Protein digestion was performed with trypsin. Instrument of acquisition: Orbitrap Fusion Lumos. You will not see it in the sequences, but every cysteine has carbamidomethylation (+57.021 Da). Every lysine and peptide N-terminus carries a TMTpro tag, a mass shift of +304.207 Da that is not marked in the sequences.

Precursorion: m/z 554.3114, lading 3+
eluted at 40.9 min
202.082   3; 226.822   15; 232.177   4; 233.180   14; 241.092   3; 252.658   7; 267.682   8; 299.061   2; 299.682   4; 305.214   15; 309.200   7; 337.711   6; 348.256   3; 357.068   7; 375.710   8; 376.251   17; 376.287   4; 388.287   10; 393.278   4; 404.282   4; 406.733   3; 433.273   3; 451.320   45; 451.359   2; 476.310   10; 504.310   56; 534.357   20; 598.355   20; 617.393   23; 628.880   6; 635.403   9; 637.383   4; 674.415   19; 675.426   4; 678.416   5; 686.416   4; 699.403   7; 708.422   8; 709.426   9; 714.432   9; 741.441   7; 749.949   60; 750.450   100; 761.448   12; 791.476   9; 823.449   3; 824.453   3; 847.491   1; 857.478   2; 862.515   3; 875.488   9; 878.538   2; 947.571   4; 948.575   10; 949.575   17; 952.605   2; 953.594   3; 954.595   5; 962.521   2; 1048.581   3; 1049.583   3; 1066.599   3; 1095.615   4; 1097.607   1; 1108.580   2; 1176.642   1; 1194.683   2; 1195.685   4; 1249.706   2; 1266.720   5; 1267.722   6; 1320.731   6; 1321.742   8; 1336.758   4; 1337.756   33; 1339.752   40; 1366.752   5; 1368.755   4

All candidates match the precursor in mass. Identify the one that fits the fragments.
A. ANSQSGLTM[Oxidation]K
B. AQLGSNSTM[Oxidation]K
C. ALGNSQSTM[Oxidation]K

Option B. Matched fragment ions of the b and y series: 6 for A, 11 for B and 7 for C.

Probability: 99%
Assignments: 267.68 = y2-CH4SO++, 299.68 = y2++, 305.21 = tag ion, 348.26 = a1, 376.25 = b1, 451.32 = y1, 476.31 = a2, 504.31 = b2, 534.36 = y2-CH4SO, 598.36 = y2, 617.39 = b3, 635.40 = y3-CH4SO, 674.42 = b4, 699.40 = y3, 761.45 = b5, 847.49 = a6, 857.48 = b6-H2O, 875.49 = b6, 962.52 = b7